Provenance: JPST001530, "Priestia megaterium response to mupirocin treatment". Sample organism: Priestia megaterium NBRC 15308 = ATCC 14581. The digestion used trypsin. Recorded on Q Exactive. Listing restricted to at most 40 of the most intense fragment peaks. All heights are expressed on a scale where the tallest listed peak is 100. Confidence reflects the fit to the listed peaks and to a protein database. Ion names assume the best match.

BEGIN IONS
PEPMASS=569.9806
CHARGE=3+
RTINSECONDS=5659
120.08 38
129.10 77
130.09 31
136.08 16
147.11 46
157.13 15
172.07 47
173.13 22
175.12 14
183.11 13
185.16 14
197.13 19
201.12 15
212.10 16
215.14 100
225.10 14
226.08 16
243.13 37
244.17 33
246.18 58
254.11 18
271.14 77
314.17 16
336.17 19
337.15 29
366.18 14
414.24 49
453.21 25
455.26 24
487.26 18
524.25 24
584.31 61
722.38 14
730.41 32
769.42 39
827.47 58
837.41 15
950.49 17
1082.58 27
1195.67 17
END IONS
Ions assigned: 147.11: y1 +K; 246.18: y2 +V; 769.42: y7; 1082.58: y10 +AEI; 1195.67: y11 +I; 243.13: b2 +IE; 129.10: y1-H2O; 130.09: y1-NH3; 215.14: a2; 271.14: int NGV; 314.17: int IAE; 366.18: int HID; 453.21: int SHID
Suggested sequence: IENGVIAEIASHIDVK [0.90]
Mods: none; Theoretical neutral mass: 1706.9203 Da; Matched intensity: 46%; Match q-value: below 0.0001; Source protein: Dihydroorotase (pyrC, A0A0B6AN95); Location: 23-38; Precursor neutral mass: 1706.920 Da